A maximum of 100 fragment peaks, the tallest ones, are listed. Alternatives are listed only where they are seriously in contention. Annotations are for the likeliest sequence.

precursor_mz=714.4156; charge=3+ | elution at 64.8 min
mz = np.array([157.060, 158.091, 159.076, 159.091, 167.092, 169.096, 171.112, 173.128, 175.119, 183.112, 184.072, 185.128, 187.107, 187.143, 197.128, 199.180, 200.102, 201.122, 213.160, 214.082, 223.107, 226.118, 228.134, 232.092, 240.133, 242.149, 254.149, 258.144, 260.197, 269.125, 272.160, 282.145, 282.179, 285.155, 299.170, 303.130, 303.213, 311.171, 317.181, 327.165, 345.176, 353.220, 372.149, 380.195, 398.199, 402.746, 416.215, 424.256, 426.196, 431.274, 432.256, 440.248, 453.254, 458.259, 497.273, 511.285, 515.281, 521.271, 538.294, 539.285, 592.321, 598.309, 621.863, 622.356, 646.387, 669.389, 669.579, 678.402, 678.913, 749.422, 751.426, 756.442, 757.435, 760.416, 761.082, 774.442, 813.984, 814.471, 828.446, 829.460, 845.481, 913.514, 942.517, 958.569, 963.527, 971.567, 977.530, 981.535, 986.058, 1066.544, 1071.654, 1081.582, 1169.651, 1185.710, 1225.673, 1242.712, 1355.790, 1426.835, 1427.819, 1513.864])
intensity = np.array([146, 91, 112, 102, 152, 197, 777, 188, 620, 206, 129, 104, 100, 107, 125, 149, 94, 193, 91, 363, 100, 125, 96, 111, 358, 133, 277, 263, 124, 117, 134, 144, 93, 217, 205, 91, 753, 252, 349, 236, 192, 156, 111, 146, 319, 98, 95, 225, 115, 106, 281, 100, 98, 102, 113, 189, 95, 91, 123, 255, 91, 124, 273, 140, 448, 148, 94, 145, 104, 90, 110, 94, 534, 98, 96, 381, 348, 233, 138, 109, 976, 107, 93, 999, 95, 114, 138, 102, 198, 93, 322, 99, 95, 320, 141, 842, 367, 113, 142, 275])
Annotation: 158.091 -> y1-NH3; 159.076 -> internal-SA; 169.096 -> internal-VS-H2O; 171.112 -> b2; 173.128 -> internal-LS-CO; 175.119 -> y1; 183.112 -> internal-LS-H2O; 185.128 -> internal-AL; 187.107 -> internal-VS; 200.102 -> internal-AQ; 201.122 -> internal-LS; 214.082 -> internal-SSG-H2O; 228.134 -> internal-NL; 232.092 -> internal-SSG; 240.133 -> b3-H2O; 242.149 -> internal-ALG; 254.149 -> internal-LSA-H2O; 258.144 -> b3; 272.160 -> internal-LSA; 285.155 -> internal-LGN; 303.213 -> y2; 317.181 -> a4; 327.165 -> b4-H2O; 345.176 -> b4; 432.256 -> y3; 497.273 -> b6-H2O; 515.281 -> b6; 621.863 -> y11++; 646.387 -> y5; 669.389 -> y12-H2O++; 678.402 -> y12++; 756.442 -> y6-H2O; 757.435 -> y14++; 774.442 -> y6; 813.984 -> y15++; 828.446 -> y7-NH3; 845.481 -> y7; 958.569 -> y8; 986.058 -> y19++; 1071.654 -> y9; 1242.712 -> y11; 1355.790 -> y12; 1426.835 -> y13; 1513.864 -> y14
Proposed sequence: AVSSGILSALGNLLAQTIEKR
P(correct): 98%
Mods: none | Chemical formula: C93H165N27O30 | Precursor error: +1.6 ppm | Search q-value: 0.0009 | Measured neutral mass: 2140.225 Da

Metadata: Conditions of this sample: genotype: wild type. The digest was prepared with trypsin. The method of fragmentation was HCD.